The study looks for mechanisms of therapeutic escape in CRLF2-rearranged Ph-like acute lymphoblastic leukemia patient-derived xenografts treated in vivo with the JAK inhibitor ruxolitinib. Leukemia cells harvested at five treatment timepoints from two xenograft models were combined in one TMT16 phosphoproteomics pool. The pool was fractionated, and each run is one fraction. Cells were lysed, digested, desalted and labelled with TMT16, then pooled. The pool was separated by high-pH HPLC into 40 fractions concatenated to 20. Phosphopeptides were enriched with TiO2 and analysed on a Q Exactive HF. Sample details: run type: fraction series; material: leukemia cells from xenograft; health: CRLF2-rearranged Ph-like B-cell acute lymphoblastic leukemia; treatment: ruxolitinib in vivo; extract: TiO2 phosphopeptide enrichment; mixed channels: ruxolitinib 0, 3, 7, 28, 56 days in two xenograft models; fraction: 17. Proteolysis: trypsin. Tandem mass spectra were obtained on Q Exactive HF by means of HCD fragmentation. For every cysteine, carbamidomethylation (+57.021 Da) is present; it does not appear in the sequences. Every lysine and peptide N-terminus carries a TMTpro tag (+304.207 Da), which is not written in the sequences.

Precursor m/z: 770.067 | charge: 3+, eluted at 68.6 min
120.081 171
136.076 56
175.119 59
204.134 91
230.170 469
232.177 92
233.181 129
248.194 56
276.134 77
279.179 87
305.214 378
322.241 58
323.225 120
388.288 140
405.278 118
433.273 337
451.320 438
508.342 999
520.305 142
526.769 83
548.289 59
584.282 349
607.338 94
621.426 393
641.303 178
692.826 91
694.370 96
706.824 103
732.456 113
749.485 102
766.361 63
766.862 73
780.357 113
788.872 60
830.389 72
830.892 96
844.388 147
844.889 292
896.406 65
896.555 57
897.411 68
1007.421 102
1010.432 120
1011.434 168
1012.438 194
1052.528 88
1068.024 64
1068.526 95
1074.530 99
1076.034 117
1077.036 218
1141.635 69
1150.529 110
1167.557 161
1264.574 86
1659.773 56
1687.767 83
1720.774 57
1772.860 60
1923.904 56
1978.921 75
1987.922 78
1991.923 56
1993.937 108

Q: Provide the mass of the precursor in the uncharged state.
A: 2307.179 Da, the result of (m/z minus 1.00728) times 3.

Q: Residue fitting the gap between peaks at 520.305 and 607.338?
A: The observed gap, 87.033, agrees with the residue mass of serine (S), 87.032.

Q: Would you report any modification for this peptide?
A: No modification to report.

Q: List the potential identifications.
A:
1) QSSSSRDDNMFQIGK - 0.99

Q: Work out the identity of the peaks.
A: 120.081 = immonium F, 276.134 = int FQ, 305.214 = intact tag, 405.278 = a1, 433.273 = b1, 451.320 = y1, 508.342 = y2, 520.305 = b2, 526.769 = b7 2+, 584.282 = b8 2+, 607.338 = b3, 621.426 = y3, 641.303 = b9 2+, 694.370 = b4, 706.824 = b10 2+, 732.456 = y4-NH3, 749.485 = y4, 780.357 = b11 2+, 844.388 = b12 2+, 844.889 = b12 2+ iso1, 896.555 = y5, 1052.528 = b7, 1141.635 = y7, 1150.529 = b8-NH3, 1167.557 = b8, 1264.574 = b9-NH3, 1659.773 = a12, 1687.767 = b12

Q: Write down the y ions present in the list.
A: y1, y2, y3, y4, y5 and y7.

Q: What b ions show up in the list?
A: b1, b2, b3, b4, b7, b8, b9, b10, b11 and b12.